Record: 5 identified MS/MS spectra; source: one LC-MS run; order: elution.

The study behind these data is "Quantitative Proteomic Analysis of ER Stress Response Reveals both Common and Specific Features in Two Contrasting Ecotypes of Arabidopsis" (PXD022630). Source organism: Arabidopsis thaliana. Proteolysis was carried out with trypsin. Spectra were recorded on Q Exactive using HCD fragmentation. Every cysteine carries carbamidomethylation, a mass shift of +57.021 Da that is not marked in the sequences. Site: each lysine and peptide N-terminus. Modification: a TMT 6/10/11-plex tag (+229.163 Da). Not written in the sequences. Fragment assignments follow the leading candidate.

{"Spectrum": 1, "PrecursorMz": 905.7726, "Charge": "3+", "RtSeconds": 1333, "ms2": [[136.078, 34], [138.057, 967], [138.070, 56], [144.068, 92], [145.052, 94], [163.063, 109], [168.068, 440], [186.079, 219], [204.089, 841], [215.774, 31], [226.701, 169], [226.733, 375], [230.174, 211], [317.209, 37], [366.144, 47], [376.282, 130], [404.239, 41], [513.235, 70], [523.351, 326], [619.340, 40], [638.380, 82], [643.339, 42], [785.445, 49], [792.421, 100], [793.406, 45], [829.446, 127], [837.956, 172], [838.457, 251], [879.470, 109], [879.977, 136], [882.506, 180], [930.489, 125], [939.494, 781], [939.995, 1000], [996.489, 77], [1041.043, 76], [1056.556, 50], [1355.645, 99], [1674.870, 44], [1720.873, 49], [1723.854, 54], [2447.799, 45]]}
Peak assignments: {"376.282": "y1 +K", "523.351": "y2 +F", "638.380": "y3 +D", "785.445": "y4 +F", "882.506": "y5 +P", "1056.556": "y7 +SS", "317.209": "b1 +S", "404.239": "b2 +S", "619.340": "b4 +NT", "793.406": "b6 +SS", "138.057": "HexNAc fragment oxonium", "144.068": "HexNAc fragment oxonium", "168.068": "HexNAc-2H2O oxonium", "186.079": "HexNAc-H2O oxonium", "204.089": "HexNAc oxonium", "366.144": "HexHexNAc oxonium", "837.956": "Y0(2+)", "939.494": "Y1(2+)", "1041.043": "Y2(2+)", "1674.870": "Y0", "230.174": "cleaved tag", "838.457": "Y0(2+)+i", "939.995": "Y1(2+)+i"}
Best match: SSNTSSPFDFK plus an N-glycan near 1038 Da; its composition is open, taking the precursor as the M+2 isotope peak - 0.90

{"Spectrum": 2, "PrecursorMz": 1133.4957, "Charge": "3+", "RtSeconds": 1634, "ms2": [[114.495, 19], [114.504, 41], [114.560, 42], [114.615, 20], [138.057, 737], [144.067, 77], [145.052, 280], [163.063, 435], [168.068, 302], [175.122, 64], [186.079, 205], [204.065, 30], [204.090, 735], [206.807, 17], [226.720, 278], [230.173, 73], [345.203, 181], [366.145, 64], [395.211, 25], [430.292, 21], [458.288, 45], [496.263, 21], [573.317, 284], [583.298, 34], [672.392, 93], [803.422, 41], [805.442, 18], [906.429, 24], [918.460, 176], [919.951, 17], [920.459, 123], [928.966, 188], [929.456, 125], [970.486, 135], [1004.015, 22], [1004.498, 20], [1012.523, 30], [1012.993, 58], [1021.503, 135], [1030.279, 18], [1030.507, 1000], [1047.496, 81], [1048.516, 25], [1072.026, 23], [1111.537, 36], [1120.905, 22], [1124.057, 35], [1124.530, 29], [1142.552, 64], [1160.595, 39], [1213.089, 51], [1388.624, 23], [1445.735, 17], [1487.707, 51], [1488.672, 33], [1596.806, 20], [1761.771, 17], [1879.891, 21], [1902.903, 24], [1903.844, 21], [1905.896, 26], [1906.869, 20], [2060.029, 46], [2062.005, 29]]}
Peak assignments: {"175.122": "y1 +R", "395.211": "y3 +GY", "496.263": "y4 +T", "583.298": "y5 +S", "345.203": "b1 +D", "458.288": "b2 +I", "573.317": "b3 +D", "672.392": "b4 +V", "803.422": "b5 +M", "918.460": "b6 +D", "1047.496": "b7 +E", "1160.595": "b8 +L", "430.292": "a2", "138.057": "HexNAc fragment oxonium", "144.067": "HexNAc fragment oxonium", "168.068": "HexNAc-2H2O oxonium", "186.079": "HexNAc-H2O oxonium", "204.090": "HexNAc oxonium", "366.145": "HexHexNAc oxonium", "928.966": "Y0(2+)", "1030.507": "Y1(2+)", "1213.089": "Y3(2+)", "2060.029": "Y1", "230.173": "cleaved tag", "929.456": "Y0(2+)+i", "1048.516": "b7+i"}
Best match: DIDVMDELNSTGYR plus an N-glycan near 1541 Da; its composition is open, taking the precursor as the M+1 isotope peak - 0.90

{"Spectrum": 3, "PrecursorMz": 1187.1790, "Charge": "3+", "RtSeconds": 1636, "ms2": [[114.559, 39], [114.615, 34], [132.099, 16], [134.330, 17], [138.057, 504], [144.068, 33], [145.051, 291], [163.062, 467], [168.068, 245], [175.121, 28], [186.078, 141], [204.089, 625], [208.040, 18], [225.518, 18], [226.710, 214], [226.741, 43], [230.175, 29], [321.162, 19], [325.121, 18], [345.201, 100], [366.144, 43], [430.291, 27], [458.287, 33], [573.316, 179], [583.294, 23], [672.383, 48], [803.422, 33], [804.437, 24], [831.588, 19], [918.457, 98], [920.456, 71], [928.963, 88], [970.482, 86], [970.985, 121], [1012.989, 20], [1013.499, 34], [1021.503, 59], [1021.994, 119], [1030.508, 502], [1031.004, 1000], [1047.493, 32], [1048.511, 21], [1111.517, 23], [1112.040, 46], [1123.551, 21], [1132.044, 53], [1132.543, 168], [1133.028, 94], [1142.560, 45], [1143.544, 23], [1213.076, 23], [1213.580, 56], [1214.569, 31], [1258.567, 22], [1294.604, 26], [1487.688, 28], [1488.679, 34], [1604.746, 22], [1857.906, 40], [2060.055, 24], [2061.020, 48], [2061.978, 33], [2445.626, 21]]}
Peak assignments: {"175.121": "y1 +R", "583.294": "y5", "345.201": "b1 +D", "458.287": "b2 +I", "573.316": "b3 +D", "672.383": "b4 +V", "803.422": "b5 +M", "918.457": "b6 +D", "1047.493": "b7 +E", "321.162": "y2-NH3", "1142.560": "b8-H2O", "430.291": "a2", "138.057": "HexNAc fragment oxonium", "144.068": "HexNAc fragment oxonium", "168.068": "HexNAc-2H2O oxonium", "186.078": "HexNAc-H2O oxonium", "204.089": "HexNAc oxonium", "366.144": "HexHexNAc oxonium", "928.963": "Y0(2+)", "1030.508": "Y1(2+)", "1132.044": "Y2(2+)", "1213.076": "Y3(2+)", "230.175": "cleaved tag", "804.437": "b5+i", "1031.004": "Y1(2+)+i", "1048.511": "b7+i", "1213.580": "Y3(2+)+i"}
Best match: DIDVMDELNSTGYR with an N-glycan of about 1703 Da, composition not settled - 0.90

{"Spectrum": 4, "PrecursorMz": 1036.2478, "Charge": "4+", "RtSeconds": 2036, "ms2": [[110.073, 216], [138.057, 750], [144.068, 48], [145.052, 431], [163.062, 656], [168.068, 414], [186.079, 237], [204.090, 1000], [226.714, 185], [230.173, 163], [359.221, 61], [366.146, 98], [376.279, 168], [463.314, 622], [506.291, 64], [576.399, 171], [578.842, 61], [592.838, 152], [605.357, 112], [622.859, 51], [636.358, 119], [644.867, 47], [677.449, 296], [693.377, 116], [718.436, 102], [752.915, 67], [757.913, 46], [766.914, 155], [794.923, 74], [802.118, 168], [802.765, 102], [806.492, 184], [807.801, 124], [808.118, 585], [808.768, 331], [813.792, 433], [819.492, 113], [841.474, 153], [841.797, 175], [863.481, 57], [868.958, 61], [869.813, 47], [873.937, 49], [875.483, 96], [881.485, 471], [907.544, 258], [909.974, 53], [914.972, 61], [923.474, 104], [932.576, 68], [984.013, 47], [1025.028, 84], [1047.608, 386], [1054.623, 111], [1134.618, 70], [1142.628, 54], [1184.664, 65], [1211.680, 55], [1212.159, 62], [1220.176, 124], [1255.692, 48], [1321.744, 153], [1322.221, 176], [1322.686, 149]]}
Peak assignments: {"376.279": "y1 +K", "463.314": "y2 +S", "576.399": "y3 +I", "677.449": "y4 +T", "806.492": "y5 +E", "907.544": "y6 +T", "1054.623": "y7 +F", "1255.692": "y9 +SN", "359.221": "b1 +E", "506.291": "b2 +F", "605.357": "b3 +V", "718.436": "b4 +L", "819.492": "b5 +T", "932.576": "b6 +L", "1047.608": "b7 +D", "1184.664": "b8 +H", "592.838": "b8(2+)", "636.358": "b9(2+) +S", "693.377": "b10(2+) +N", "766.914": "b11(2+) +F", "757.913": "b11-H2O(2+)", "923.474": "b14-H2O(2+)", "138.057": "HexNAc fragment oxonium", "144.068": "HexNAc fragment oxonium", "168.068": "HexNAc-2H2O oxonium", "186.079": "HexNAc-H2O oxonium", "204.090": "HexNAc oxonium", "366.146": "HexHexNAc oxonium", "813.792": "Y0(3+)", "881.485": "Y1(3+)", "1220.176": "Y0(2+)", "110.073": "H immonium", "230.173": "cleaved tag"}
Best match: EFVLTLDHSNFTETISK with an N-glycan of about 1703 Da, composition not settled - 0.90

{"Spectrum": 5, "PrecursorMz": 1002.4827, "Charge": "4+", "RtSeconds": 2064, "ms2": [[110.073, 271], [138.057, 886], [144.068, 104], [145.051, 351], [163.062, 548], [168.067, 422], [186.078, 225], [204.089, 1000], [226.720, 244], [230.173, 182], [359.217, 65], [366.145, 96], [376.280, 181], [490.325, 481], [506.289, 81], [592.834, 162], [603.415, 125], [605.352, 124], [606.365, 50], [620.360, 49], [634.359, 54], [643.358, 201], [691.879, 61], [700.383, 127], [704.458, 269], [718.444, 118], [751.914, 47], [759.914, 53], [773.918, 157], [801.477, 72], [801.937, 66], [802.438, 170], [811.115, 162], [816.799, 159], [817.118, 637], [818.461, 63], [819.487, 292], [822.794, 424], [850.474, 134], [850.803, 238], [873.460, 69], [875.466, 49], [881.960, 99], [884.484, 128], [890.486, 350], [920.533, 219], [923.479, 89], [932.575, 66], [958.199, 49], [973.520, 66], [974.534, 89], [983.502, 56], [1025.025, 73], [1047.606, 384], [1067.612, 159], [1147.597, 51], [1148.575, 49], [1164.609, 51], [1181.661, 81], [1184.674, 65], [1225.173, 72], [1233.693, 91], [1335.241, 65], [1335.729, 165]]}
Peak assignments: {"376.280": "y1 +K", "490.325": "y2 +N", "603.415": "y3 +I", "704.458": "y4 +T", "920.533": "y6 +TD", "1067.612": "y7 +F", "1181.661": "y8 +N", "359.217": "b1 +E", "506.289": "b2 +F", "605.352": "b3 +V", "718.444": "b4 +L", "819.487": "b5 +T", "932.575": "b6 +L", "1047.606": "b7 +D", "1184.674": "b8 +H", "592.834": "b8(2+)", "643.358": "b9(2+) +T", "700.383": "b10(2+) +N", "773.918": "b11(2+) +F", "881.960": "b13(2+) +TD", "1164.609": "y8-NH3", "801.477": "b5-H2O", "634.359": "b9-H2O(2+)", "691.879": "b10-NH3(2+)", "873.460": "b13-NH3(2+)", "923.479": "b14-H2O(2+)", "138.057": "HexNAc fragment oxonium", "144.068": "HexNAc fragment oxonium", "168.067": "HexNAc-2H2O oxonium", "186.078": "HexNAc-H2O oxonium", "204.089": "HexNAc oxonium", "366.145": "HexHexNAc oxonium", "822.794": "Y0(3+)", "890.486": "Y1(3+)", "1233.693": "Y0(2+)", "1335.241": "Y1(2+)", "110.073": "H immonium", "230.173": "cleaved tag", "606.365": "b3+i", "1335.729": "Y1(2+)+i"}
Best match: EFVLTLDHTNFTDTINK, glycosylated (about 1541 Da of glycan, composition uncertain) - 0.90